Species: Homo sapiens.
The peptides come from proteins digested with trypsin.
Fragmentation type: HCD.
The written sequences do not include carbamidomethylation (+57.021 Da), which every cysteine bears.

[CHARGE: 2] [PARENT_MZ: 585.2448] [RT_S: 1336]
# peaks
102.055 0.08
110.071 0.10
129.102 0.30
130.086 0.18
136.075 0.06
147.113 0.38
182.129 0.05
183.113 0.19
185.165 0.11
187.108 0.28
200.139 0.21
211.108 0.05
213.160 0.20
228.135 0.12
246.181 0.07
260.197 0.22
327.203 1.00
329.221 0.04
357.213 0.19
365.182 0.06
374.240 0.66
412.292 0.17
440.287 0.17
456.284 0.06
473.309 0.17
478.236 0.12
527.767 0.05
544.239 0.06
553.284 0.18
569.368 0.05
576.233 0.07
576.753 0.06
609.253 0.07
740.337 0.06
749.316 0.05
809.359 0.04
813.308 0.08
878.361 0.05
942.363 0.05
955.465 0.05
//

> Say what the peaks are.
y1 = 147.113, y2 = 365.182, y4 = 609.253, y6 = 813.308, y7 = 942.363, b2 = 228.135, y1-H2O = 129.102, y1-NH3 = 130.086, y6-CH4SO = 749.316, b2-NH3 = 211.108, a2 = 200.139, p-H2O^2 = 576.233, imm E = 102.055

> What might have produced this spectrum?
QVEGM[Oxidation]EDW[Dioxidation]K
Estimated confidence: strong
Close rivals: none in contention